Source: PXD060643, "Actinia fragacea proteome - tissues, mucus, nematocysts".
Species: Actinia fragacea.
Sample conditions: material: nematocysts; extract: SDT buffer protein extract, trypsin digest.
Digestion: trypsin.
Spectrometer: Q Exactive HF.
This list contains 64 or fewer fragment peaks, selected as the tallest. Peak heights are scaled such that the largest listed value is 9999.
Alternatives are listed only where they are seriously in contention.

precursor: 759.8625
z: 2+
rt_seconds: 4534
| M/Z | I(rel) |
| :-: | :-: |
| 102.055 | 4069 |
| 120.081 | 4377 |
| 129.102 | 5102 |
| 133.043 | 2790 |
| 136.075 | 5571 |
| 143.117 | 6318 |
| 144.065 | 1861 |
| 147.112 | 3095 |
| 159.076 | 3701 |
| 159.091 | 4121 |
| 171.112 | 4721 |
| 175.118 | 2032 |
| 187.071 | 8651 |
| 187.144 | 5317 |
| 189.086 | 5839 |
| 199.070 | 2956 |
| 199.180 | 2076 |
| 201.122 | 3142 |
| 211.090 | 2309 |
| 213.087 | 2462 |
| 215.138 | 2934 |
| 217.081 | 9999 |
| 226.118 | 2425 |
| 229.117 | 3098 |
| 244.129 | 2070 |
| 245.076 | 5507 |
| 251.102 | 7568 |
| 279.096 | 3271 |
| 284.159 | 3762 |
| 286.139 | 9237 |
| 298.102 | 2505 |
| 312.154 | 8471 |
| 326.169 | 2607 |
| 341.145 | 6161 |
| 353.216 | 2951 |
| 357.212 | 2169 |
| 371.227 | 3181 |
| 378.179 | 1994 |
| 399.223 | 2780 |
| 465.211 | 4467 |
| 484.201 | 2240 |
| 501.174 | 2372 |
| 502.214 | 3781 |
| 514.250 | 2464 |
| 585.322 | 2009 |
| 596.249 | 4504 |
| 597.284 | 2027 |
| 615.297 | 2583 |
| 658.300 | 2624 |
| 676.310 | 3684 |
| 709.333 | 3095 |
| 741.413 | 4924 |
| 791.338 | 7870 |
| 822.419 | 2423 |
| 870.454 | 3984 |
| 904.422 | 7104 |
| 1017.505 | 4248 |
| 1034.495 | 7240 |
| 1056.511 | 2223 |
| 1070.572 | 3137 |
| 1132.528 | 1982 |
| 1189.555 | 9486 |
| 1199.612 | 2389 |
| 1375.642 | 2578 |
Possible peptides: {"DTIGDLLDKVEGED": "99%"}
Mods: none; Molecular formula: C63H103N15O28; Mass error: +0.5 ppm; Share of listed intensity explained: 40%; Bonds covered: 9 of 13; Protein match: Transcriptional activator protein Pur-beta-like isoform X1 (LOC116306205, A0A6P8IY80); Observed mass: 1517.710 Da; Residues whose order the peaks leave open: D1-T2, K9-V10, G12-D14
Fragment matches:
217.08: b2
1189.56: y11
286.14: int. IGD
312.15: b3-H2O
791.34: y7
904.42: y8
189.09: a2
245.08: y2-H2O
1017.51: y9
102.06: immonium E
502.21: b5
676.31: y6
1070.57: b10
199.07: b2-H2O
399.22: int. IGDL
658.30: y6-H2O
615.30: b6
1199.61: b11
484.20: b5-H2O
357.21: int. LDK
597.28: b6-H2O
1132.53: y10